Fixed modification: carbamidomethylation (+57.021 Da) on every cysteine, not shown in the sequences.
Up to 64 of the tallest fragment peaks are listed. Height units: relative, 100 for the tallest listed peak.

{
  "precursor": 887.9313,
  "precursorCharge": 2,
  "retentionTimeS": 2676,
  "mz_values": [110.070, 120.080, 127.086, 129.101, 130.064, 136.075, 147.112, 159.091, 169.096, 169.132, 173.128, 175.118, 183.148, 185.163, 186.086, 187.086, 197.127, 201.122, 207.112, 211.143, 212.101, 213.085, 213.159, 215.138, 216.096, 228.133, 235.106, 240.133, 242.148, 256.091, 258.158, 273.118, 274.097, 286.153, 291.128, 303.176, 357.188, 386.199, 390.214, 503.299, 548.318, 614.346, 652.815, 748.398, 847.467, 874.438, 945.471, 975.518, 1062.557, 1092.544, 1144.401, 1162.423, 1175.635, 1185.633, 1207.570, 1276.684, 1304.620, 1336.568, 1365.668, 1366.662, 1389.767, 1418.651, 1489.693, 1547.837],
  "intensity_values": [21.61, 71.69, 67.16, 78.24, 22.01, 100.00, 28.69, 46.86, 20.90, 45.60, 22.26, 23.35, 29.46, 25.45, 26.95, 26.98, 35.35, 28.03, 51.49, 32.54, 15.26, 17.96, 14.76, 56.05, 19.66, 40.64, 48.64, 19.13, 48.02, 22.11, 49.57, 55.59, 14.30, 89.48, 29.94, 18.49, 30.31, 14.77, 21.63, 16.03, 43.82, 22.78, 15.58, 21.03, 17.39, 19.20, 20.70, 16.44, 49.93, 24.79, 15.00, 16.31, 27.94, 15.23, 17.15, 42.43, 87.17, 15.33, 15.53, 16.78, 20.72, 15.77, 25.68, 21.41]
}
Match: VWANPDFANQELGWK
Reliability: 99%
Modified residues: none; Molecular formula: C83H115N21O23; Intensity explained: 32%; Cleavages seen: 10 of 14; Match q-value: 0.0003; Order taken from the database: V1-W2, N9-E11, G13-W14
Explained peaks:
- b2, 286.153
- y11, 1304.620
- y1-18, 129.101
- imm. F, 120.080
- a2, 258.158
- imm. W, 159.091
- b3, 357.188
- y1, 147.112
- y13, 1489.693
- y9, 1092.544
- y3, 390.214
- y8, 945.471
- y7, 874.438
- y10, 1207.570
- y4, 503.299
- y12, 1418.651
- y11^2+, 652.815

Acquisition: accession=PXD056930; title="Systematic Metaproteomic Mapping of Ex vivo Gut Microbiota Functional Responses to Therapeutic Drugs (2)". The sample: organism: human gut metagenome; material: feces (ex vivo cultured gut microbiota). Enzyme used for proteolysis: trypsin. Instrument used: Orbitrap Exploris 480. Fragmentation used: HCD.